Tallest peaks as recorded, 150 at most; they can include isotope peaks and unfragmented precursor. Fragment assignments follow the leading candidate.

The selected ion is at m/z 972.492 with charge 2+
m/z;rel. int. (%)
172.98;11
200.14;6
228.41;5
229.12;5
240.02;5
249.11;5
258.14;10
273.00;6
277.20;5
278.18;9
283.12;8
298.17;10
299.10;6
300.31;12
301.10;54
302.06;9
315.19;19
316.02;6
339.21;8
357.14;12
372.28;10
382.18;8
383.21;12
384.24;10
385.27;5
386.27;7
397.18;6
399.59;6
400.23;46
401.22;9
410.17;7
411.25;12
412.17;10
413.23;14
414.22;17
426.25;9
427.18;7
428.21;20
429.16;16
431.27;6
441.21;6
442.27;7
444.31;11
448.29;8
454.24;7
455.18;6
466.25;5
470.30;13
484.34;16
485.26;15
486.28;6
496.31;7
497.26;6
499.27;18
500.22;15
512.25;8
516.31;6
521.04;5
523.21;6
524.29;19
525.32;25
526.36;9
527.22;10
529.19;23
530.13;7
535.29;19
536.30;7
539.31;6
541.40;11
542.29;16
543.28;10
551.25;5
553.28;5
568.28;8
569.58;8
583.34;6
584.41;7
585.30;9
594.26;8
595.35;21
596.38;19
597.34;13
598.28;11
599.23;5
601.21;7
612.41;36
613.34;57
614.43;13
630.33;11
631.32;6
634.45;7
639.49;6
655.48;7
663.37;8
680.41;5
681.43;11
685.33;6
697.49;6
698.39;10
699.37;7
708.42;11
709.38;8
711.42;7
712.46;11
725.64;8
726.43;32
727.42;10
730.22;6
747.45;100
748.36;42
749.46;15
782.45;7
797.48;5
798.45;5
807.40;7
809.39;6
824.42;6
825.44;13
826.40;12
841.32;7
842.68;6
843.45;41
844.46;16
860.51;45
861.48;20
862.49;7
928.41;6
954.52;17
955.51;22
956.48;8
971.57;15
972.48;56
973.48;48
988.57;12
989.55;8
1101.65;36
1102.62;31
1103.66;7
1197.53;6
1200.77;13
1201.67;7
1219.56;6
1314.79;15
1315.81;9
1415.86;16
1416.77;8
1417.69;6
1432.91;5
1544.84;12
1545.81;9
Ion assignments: y2 +MK (278.18) | y4 +GL (448.29) | y5 +S (535.29) | y7 +PD (747.45) | y8 +L (860.51) | y9 +Q (988.57) | y10 +L (1101.65) | y11 +V (1200.77) | y12 +N (1314.79) | y13 +T (1415.86) | y13(2+) (708.42) | y14 +E (1544.84) | b1 +[+43.0058]-E (172.98) | b2 +Q (301.10) | b3 +V (400.23) | b4 +E (529.19) | b5 +T (630.33) | b7 +NV (843.45) | b2-H2O (283.12) | b3-H2O (382.18) | b3-NH3 (383.21) | b4-NH3 (512.25) | b5-H2O (612.41) | b5-NH3 (613.34) | b6-H2O (726.43) | b7-H2O (825.44) | a3 (372.28) | b3 M+1 (401.22) | b4 M+1 (530.13) | y5 M+1 (536.30) | b5-NH3 M+1 (614.43) | y7 M+1 (748.36) | b7 M+1 (844.46) | y8 M+1 (861.48) | y9 M+1 (989.55) | y10 M+1 (1102.62) | y11 M+1 (1201.67) | y12 M+1 (1315.81) | y13 M+1 (1416.77) | y14 M+1 (1545.81)
Candidate peptides:
- [+43.0058]-EQVETNVLQLPDSGLMK (highly likely, 85%)
Mods: carbamylation on the N-terminus
Formula: C82H138N22O30S
Calculated mass: 1942.9670 Da
Share of listed intensity explained: 44%
Cleavages seen: 13 of 16
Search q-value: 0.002
Order taken from the database: P11-D12, G14-L15, M16-K17

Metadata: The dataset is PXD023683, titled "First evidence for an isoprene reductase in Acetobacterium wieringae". Sample conditions: organism: enrichment culture (Acetobacterium wieringae and Comamonas sp.); material: cells; medium: H2/bicarbonate minimal medium; treatment: no isoprene; time: 10 days. The digest was prepared with trypsin. The instrument in this experiment was Orbitrap Fusion Lumos; ions were fragmented by HCD. Fragment tolerance: 0.5 m/z.